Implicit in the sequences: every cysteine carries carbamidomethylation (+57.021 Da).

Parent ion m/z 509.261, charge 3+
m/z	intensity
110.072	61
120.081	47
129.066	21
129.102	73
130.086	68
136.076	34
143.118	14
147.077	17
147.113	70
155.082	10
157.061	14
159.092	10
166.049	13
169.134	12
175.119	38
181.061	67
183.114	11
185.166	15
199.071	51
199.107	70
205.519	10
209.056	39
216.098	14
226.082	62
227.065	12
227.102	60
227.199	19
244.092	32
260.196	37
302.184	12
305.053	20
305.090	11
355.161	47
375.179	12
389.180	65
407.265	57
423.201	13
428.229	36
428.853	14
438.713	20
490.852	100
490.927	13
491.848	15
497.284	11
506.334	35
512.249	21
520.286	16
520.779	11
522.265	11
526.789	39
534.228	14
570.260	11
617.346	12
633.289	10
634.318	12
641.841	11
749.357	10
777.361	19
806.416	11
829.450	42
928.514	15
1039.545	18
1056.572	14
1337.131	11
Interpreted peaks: 129.102 is y1-H2O, 147.113 is y1, 130.086 is y1-NH3, 226.082 is b2-H2O, 110.072 is H immonium, 407.265 is y3, 120.081 is F immonium, 355.161 is internal PEQ, 829.450 is y7, 260.196 is y2, 428.229 is y11 3+, 506.334 is y4, 244.092 is b2, 1039.545 is y9-NH3, 520.286 is y9-NH3 2+, 928.514 is y8, 216.098 is a2, 1056.572 is y9, 227.065 is b2-NH3, 497.284 is internal HVFL, 641.841 is y11 2+
Top hit: ENPEQVS[Formyl]AHVFLK
Certainty: good
Modified residues: formylation on S7
Bond coverage: 8 of 12
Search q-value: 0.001
From protein: nitric oxide dioxygenase (SMACR_05696, A0A8S8ZP45)
Protein positions: 329-341
Order not shown by the fragments: E1-N2, P3-E4, S7-H9

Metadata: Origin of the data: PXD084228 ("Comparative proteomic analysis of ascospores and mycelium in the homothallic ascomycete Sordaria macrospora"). Taxon: Sordaria macrospora. Recorded for this sample: genotype: wild type; medium: SWG medium. The proteins underwent trypsin digestion. MS2 spectra: HCD, acquired on Q Exactive HF.